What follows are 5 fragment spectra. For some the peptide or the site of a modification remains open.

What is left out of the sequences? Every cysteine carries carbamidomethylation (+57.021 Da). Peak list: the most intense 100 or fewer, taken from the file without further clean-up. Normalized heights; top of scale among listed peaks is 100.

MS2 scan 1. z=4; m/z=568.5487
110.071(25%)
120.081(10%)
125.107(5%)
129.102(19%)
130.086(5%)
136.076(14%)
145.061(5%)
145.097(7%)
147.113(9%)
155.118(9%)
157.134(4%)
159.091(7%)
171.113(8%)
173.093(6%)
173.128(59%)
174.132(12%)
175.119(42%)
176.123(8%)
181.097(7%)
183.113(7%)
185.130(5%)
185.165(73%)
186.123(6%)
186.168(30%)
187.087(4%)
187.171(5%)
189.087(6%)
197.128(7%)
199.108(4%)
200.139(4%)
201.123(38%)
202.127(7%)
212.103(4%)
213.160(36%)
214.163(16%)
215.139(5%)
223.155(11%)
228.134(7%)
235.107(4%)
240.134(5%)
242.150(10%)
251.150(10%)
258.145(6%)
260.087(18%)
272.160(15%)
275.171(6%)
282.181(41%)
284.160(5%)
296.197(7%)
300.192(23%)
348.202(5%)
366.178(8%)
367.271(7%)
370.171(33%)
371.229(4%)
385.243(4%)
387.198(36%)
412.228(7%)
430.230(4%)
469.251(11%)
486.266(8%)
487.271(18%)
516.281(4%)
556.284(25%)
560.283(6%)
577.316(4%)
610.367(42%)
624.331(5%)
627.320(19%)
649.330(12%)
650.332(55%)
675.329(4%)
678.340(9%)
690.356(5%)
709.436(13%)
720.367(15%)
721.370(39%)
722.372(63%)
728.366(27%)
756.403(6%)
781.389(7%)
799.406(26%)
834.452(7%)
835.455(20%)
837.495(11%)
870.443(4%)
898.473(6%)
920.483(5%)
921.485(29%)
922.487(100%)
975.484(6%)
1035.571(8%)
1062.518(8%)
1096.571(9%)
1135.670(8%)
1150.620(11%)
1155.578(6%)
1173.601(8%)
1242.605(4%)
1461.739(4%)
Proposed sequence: LSGDLNPLHIDPTVATASGHQK [very strong]
Elemental formula: C98H159N29O33
Mass error: +0.1 ppm
Bonds covered: 13 of 21
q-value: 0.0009
Observed mass: 2270.166 Da
Labelled peaks:
722.372 y14-18^2+
173.128 a2
201.123 b2
728.366 y7
799.406 y8
110.071 imm H
556.284 y5
627.320 y6
129.102 y1-18
260.087 internal-SGD
272.160 internal-TVA
174.132 a2 iso1
469.251 y4
1096.571 y11
147.113 y1
366.178 internal-HID
412.228 y3
781.389 y8-18
202.127 b2 iso1
183.113 b2-18
258.145 b3
275.171 y2
898.473 y9
240.134 b3-18
130.086 y1-17
348.202 internal-PLH
1461.739 y14

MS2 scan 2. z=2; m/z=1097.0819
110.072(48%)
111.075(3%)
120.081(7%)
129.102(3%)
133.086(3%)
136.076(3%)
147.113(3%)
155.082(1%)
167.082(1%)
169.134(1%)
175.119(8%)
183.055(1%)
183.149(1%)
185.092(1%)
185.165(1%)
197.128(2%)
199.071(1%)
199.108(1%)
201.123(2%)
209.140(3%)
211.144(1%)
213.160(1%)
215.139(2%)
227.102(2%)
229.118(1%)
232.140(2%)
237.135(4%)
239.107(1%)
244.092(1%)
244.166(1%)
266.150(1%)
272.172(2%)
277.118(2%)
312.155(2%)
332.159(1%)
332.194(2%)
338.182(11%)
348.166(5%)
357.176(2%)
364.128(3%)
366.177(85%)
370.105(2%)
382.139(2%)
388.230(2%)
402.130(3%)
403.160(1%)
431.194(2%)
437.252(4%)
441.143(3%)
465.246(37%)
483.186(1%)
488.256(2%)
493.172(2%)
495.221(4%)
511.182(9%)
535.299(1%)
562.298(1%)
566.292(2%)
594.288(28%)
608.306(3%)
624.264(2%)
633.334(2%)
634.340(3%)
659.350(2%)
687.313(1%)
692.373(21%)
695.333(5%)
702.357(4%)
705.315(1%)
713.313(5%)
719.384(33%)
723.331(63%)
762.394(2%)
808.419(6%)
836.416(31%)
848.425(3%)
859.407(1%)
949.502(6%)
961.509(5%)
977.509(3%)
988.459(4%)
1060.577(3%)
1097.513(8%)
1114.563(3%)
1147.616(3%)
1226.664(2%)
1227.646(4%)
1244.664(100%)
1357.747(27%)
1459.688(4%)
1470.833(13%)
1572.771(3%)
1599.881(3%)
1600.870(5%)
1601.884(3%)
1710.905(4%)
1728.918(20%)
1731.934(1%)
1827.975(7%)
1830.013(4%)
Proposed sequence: [Formyl]-TVHVEEIIPSVIEPSFGVGR [strong]
Elemental formula: C99H157N25O31
Mass error: +0.7 ppm
Bonds covered: 16 of 19
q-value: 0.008
Observed mass: 2192.149 Da
Labelled peaks:
1244.664 y12
366.177 b3
723.331 b6
110.072 imm H
465.246 b4
719.384 y7
836.416 b7
594.288 b5
1357.747 y13
1728.918 y16
1470.833 y14
338.182 a3
175.119 y1
120.081 imm F
1827.975 y17
949.502 b8
808.419 a7
695.333 a6
348.166 b3-18
961.509 y9
1600.870 y15 iso1
437.252 a4
1710.905 y16-18
1227.646 y12-17
495.221 internal-HVEE
702.357 y7-17
237.135 internal-VH
1599.881 y15
1060.577 y10
848.425 y8
1601.884 y15 iso2
209.140 internal-VH-28
111.075 imm H iso1
1147.616 y11
566.292 a5
388.230 y4
227.102 internal-EP
1226.664 y12-18
201.123 a2
232.140 y2
183.149 internal-IP-28
213.160 internal-VI
185.092 internal-PS
229.118 b2
211.144 internal-IP
167.082 internal-PS-18
185.165 internal-VI-28
705.315 b6-18
199.108 internal-EP-28
535.299 y5
332.159 internal-PSF

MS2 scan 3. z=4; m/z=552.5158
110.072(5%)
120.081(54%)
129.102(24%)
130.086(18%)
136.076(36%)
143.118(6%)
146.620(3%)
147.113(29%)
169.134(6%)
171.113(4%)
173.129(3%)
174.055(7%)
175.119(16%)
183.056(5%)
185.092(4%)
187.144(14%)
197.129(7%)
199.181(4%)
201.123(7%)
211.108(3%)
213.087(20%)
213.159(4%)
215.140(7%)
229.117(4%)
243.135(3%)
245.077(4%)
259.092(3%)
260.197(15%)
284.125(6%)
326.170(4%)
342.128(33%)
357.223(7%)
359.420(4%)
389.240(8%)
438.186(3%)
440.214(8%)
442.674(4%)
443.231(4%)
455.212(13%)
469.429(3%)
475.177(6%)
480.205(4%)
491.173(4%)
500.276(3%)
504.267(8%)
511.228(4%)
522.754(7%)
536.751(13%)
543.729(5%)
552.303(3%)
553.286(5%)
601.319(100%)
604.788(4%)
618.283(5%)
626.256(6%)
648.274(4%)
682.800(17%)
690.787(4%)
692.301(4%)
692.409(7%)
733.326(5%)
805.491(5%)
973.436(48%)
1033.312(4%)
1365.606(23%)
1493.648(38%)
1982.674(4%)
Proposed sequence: LGPGGLDPVEVYEELPDELK with a calcium ion in place of two protons (+37.947 Da); the site is not settled [weak]
Observed mass: 2206.034 Da
Labelled peaks:
601.319 y5
973.436 b10
1493.648 b14
136.076 imm Y
342.128 internal-PDE
147.113 y1
129.102 y1-18
213.087 internal-PD
130.086 y1-17
260.197 y2
455.212 internal-ELPD
504.267 y4
389.240 y3
197.129 internal-PV
201.123 internal-VE-28
215.140 internal-EL-28
169.134 internal-PV-28
143.118 a2
171.113 b2
245.077 internal-DE
185.092 internal-PD-28
229.117 internal-VE
326.170 internal-PVE
243.135 internal-EL
211.108 internal-VE-18
259.092 internal-EE

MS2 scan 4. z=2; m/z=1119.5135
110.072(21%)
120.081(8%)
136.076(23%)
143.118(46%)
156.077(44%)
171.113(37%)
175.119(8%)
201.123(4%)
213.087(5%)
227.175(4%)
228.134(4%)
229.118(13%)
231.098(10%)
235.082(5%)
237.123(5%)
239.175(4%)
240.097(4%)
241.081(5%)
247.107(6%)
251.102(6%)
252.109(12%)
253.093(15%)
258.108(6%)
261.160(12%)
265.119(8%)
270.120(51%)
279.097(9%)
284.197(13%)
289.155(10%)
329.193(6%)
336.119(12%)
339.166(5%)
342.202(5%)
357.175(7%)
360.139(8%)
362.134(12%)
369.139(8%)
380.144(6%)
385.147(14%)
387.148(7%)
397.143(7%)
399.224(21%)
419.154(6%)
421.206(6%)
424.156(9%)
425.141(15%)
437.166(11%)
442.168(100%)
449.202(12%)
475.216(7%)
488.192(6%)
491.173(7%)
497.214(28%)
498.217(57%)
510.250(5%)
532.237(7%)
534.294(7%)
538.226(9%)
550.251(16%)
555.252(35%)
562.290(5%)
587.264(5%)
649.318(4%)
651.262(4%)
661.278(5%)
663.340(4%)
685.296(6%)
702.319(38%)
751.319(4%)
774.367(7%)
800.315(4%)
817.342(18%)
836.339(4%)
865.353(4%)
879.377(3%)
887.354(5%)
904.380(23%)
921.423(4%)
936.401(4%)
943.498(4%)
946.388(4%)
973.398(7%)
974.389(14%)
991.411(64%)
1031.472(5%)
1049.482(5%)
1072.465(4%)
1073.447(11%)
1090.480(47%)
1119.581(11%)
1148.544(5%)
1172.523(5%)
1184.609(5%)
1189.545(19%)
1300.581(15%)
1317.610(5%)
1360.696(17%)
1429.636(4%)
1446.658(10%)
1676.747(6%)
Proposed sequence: GILDYTEEQVVSSDFIGDNH [very strong]
Elemental formula: C97H144N24O37
Mass error: +0.0 ppm
Bonds covered: 18 of 19
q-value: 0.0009
Observed mass: 2237.012 Da
Labelled peaks:
442.168 y4
991.411 y9
270.120 y2
1090.480 y10
143.118 a2
156.077 y1
702.319 y6
171.113 b2
555.252 y5
904.380 y8
136.076 imm Y
110.072 imm H
399.224 b4
1189.545 y11
817.342 y7
425.141 y4-17
1300.581 y12-17
253.093 y2-17
974.389 y9-17
385.147 y3
229.118 internal-LD
284.197 b3
261.160 internal-FI
362.134 internal-DYT-18
252.109 y2-18
437.166 internal-SSDF
1073.447 y10-17
231.098 internal-TE
1446.658 y13
538.226 y5-17
279.097 internal-DY
424.156 y4-18
265.119 internal-YT
369.139 internal-EEQ-18
120.081 imm F
360.139 internal-TEE
387.148 internal-EEQ
534.294 a5
774.367 b7-18
973.398 y9-18
357.175 internal-EQV
380.144 internal-DYT
251.102 internal-DY-28
258.108 internal-EQ
1676.747 y15
247.107 internal-YT-18
685.296 y6-17
562.290 b5
339.166 internal-EQV-18
213.087 internal-TE-18
1031.472 b9-18
1148.544 b10
1049.482 b9
1317.610 y12
342.202 internal-ILD
887.354 y8-17
1172.523 y11-17
237.123 internal-YT-28
1072.465 y10-18
663.340 b6
201.123 internal-LD-28
800.315 y7-17
228.134 internal-QV
227.175 internal-IL
240.097 internal-EQ-18
1429.636 y13-17
921.423 b8

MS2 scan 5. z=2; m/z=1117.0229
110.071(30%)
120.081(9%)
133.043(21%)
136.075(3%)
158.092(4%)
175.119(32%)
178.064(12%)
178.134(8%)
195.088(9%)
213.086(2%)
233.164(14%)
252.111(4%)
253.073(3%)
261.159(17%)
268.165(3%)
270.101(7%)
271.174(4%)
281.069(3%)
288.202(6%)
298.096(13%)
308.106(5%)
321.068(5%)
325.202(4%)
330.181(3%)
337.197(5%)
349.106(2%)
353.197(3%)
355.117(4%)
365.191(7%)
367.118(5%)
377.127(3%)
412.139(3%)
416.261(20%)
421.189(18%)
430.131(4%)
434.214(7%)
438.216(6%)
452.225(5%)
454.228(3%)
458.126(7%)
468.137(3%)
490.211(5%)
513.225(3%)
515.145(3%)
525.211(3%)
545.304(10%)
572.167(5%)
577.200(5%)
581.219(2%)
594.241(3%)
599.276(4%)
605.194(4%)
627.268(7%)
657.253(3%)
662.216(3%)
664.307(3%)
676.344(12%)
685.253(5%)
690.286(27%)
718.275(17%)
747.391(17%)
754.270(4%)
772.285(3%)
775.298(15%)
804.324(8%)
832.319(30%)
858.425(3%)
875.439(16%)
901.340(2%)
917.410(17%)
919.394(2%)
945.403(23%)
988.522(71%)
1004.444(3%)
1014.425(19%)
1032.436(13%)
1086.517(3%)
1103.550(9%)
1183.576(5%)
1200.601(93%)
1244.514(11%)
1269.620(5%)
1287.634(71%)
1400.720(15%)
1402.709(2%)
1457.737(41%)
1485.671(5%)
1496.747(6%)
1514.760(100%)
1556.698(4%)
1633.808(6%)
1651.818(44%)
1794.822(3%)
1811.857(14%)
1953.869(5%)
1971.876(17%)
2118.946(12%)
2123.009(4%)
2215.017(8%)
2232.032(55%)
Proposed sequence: IFCCHGGLSPDLQAMEQIR at M+1 [very strong]
Elemental formula: C94H150N28O29S3
Bonds covered: 18 of 18
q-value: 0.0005
Observed mass: 2232.031 Da (M+1 peak)
Labelled peaks:
1514.760 y14
1200.601 y10
1287.634 y11
988.522 y8
2232.032 precursor
1651.818 y15
1457.737 y13
175.119 y1
110.071 imm H
832.319 b7
690.286 a5
945.403 b8
133.043 imm C(cam)
416.261 y3
1014.425 b9-18
421.189 b3
261.159 b2
1971.876 y17
718.275 b5
917.410 a8
875.439 y7
1400.720 y12
775.298 b6
1811.857 y16
233.164 a2
1032.436 b9
298.096 internal-CH
676.344 y5
2118.946 y18
1244.514 b11
545.304 y4
120.081 imm F
195.088 internal-HG
1103.550 y9
804.324 a7
270.101 internal-CH-28
365.191 internal-HGGL
458.126 internal-CCH
288.202 y2
1496.747 y14-18
1633.808 y15-18
1269.620 y11-18
1183.576 y10-17
321.068 internal-CC
1953.869 y17-18
1485.671 b13
308.106 internal-FC
605.194 internal-FCCH
271.174 y2-17
355.117 internal-CHG
158.092 y1-17
1556.698 b14
454.228 internal-PDLQ
1004.444 a9
412.139 internal-CHGG
468.137 internal-FCC
1086.517 y9-17
515.145 internal-CCHG
1794.822 y16-17
581.219 b4
213.086 internal-PD

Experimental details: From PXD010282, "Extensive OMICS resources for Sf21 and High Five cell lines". Organisms in this study: Spodoptera frugiperda and Trichoplusia ni. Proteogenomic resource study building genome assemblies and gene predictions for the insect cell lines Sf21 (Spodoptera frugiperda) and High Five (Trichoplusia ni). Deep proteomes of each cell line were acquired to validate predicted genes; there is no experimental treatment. The protein sample was treated with trypsin for digestion. Peaks come from MaxQuant's processed lists, in which most multiply charged fragments are given as 1+.